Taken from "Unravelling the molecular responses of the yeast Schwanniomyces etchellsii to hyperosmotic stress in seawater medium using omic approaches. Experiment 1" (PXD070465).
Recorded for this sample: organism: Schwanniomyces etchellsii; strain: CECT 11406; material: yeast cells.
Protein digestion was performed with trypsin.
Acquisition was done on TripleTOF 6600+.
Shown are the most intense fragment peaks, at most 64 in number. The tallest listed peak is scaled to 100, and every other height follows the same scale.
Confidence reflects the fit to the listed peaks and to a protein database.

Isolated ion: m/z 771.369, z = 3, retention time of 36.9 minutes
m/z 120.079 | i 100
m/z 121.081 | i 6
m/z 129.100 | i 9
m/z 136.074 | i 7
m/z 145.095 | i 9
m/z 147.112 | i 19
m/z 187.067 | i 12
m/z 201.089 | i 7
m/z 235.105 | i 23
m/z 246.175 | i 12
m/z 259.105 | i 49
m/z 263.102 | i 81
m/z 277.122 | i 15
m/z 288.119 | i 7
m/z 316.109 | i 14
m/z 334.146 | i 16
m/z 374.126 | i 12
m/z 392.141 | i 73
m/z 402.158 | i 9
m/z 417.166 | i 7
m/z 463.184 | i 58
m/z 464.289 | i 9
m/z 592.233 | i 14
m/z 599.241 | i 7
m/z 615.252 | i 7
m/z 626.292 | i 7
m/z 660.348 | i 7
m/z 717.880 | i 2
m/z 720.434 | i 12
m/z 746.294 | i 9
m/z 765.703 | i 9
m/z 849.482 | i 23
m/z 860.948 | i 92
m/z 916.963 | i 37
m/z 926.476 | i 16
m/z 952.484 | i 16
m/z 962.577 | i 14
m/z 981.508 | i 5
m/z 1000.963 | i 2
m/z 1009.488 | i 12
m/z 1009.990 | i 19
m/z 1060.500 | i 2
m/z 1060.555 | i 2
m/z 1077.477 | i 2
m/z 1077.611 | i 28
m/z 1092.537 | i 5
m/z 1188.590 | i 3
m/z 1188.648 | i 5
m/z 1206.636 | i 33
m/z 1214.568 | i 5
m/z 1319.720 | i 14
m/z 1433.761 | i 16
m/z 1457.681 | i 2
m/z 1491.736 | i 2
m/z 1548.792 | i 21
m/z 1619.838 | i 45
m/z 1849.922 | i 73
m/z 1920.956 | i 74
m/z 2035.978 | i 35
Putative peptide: [Acetyl]-SFDAETADNLEDIEKQFAVK, probability 99%
Modified residues: acetylation on the N-terminus | Theoretical neutral mass: 2311.0856 Da | Bond coverage: 15 of 19 | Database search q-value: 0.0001
Identified fragments: 120.079 (imm F) | 121.081 (imm F isotope) | 147.112 (y1) | 201.089 (AE internal) | 259.105 (b2-H2O) | 263.102 (FD internal) | 277.122 (b2) | 288.119 (TAD internal) | 392.141 (b3) | 463.184 (b4) | 464.289 (y4) | 592.233 (b5) | 720.434 (y6) | 746.294 (b7-H2O) | 765.703 (p-NH3+++) | 849.482 (y7) | 860.948 (y15++) | 916.963 (y16-NH3++) | 952.484 (y17-NH3++) | 962.577 (y8) | 1009.488 (y18-H2O++) | 1009.990 (y18-NH3++) | 1060.555 (y9-NH3) | 1077.611 (y9) | 1188.648 (y10-H2O) | 1206.636 (y10) | 1319.720 (y11) | 1433.761 (y12) | 1548.792 (y13) | 1619.838 (y14) | 1849.922 (y16) | 1920.956 (y17) | 2035.978 (y18)